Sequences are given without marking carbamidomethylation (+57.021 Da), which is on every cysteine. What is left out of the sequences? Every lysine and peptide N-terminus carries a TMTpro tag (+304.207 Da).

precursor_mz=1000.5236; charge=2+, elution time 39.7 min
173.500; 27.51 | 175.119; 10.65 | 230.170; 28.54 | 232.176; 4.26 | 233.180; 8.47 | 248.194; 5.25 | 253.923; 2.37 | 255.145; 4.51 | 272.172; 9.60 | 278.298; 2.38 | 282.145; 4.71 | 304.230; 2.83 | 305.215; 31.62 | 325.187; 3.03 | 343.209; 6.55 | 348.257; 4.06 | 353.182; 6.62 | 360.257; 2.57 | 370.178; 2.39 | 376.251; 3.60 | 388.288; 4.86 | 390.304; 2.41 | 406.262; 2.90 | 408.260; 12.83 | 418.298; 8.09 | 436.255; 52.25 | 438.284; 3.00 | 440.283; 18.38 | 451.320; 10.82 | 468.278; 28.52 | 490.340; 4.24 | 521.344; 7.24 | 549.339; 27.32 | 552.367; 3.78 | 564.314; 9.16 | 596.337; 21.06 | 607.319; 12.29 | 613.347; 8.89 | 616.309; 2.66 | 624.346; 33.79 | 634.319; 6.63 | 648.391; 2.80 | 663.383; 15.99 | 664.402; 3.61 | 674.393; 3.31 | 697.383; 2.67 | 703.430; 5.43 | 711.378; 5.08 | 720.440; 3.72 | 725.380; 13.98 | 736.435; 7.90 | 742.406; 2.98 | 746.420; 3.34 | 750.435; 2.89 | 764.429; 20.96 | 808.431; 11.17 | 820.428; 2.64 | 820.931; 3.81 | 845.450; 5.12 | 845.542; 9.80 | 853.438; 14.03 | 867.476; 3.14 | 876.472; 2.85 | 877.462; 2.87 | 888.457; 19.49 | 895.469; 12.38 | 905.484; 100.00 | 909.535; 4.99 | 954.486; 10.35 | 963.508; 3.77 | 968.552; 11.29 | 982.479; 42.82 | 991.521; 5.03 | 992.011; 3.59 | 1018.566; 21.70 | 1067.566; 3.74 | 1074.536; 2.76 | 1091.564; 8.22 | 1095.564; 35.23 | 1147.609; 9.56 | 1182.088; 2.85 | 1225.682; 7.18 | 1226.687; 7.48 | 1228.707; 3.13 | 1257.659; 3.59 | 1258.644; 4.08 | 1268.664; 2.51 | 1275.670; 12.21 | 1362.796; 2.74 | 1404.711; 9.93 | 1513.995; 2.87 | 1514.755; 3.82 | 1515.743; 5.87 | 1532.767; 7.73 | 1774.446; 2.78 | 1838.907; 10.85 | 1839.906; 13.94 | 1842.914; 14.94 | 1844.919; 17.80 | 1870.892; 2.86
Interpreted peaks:
y1	175.119
y2	272.172
y3	343.209
y6	624.346
y7	711.378
y8	808.431
y9	905.484
y10	1018.566
y11	1147.609
y12	1275.670
y13	1404.711
y14	1532.767
b1	468.278
b2	596.337
b3	725.380
b4	853.438
b5	982.479
b6	1095.564
y2-NH3	255.145
y6-NH3	607.319
y9-NH3	888.457
y12-H2O	1257.659
y12-NH3	1258.644
y14-H2O	1514.755
y14-NH3	1515.743
a1	440.283
a3	697.383
a5	954.486
a6	1067.566
parent-H2O(2+)	991.521
parent-NH3(2+)	992.011
internal PPS	282.145
internal PPSA	353.182
whole tag	305.215
Candidates, best first:
1. YQEQELPPSPPSAPR, 99%
Modifications: only the fixed ones; Matched intensity: 52%; Bond coverage: 12 of 14; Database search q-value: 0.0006; Protein match: Ras-related protein R-Ras (Rras, D3Z8L7); Order taken from the database: P10-S12

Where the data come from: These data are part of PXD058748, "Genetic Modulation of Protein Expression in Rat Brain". Sample species: Rattus norvegicus. Experimental condition: material: whole brain. Protein cleavage by trypsin. Fragmentation was carried out by HCD, with Orbitrap Fusion as the instrument.